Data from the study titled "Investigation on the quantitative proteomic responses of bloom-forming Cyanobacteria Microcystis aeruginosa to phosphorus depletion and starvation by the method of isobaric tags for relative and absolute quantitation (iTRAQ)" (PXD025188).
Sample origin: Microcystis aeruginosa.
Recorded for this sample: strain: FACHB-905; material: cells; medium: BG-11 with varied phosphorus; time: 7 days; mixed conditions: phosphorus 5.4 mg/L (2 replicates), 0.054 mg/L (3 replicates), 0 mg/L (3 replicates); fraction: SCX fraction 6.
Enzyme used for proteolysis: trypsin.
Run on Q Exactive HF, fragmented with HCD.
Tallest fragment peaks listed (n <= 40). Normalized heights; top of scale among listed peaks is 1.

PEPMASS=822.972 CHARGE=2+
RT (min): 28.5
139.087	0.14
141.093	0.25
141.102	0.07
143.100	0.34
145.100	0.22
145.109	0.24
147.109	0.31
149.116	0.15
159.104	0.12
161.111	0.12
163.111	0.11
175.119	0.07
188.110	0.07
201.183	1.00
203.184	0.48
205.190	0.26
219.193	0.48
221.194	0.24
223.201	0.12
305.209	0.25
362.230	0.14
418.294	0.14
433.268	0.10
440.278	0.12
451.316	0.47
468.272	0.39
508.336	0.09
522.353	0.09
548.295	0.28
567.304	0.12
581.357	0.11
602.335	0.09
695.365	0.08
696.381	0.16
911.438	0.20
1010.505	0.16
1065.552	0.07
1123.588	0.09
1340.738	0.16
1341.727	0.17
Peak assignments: 451.316 is y1 +K[+304.2054], 522.353 is y2 +A, 362.230 is b1 +[+304.2054]-G, 433.268 is b2 +A, 548.295 is b3 +D, 695.365 is b4 +F, 911.438 is b6 +SE, 1010.505 is b7 +V, 1123.588 is b8 +L, 305.209 is tag ion
Plausible peptides:
1. [+304.2054]-GADFSEVLAK[+304.2054] | confident
Elemental formula: C60[13C]14H121N17[15N]2O22
Calculated monoisotopic mass: 1643.9344 Da
Protein match: Homoserine dehydrogenase (thrA, B0JTM5)
Observed mass: 1643.929 Da